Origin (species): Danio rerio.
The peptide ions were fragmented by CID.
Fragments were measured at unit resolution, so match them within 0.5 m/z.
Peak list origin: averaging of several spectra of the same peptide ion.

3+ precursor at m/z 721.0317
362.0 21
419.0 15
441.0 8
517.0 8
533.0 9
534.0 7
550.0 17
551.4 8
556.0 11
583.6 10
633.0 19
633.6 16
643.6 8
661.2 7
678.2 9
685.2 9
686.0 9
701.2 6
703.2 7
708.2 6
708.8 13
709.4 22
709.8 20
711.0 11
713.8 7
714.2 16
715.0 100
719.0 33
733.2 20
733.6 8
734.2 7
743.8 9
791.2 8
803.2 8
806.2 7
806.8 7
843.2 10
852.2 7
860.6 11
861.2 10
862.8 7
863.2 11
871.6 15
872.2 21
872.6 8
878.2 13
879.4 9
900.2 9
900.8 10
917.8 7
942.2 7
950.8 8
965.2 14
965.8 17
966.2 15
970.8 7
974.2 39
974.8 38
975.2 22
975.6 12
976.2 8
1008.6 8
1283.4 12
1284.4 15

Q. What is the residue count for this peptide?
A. The peptide is 20 residues long.

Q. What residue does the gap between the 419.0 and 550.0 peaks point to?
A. Measured gap 131.0 versus residue mass 131.0: a match to methionine (M).

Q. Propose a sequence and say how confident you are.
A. NVNLDPLDTTTVSLQMGTNK [99%]

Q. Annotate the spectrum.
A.
m/z 362.0: y3
m/z 419.0: y4
m/z 441.0: b4
m/z 533.0: y5-NH3 or b10-H2O++
m/z 550.0: y5
m/z 556.0: b5
m/z 583.6: b11-H2O++
m/z 678.2: y6
m/z 715.0: p-H2O+++
m/z 733.2: b14-H2O++
m/z 791.2: y7
m/z 803.2: y15++
m/z 806.2: b15++
m/z 860.6: y16++
m/z 862.8: b16-H2O++
m/z 872.2: b16++
m/z 878.2: y8
m/z 900.2: b17++
m/z 917.8: y17++
m/z 950.8: b18++
m/z 965.2: b9-NH3 or y18-H2O++
m/z 974.2: y18++
m/z 1283.4: b12

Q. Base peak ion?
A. The identity of the m/z 715.0 peak is p-H2O+++: the whole peptide after loss of water.

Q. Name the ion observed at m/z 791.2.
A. Identity of m/z 791.2: y7 - the last 7 residues (LQMGTNK), charge 1+.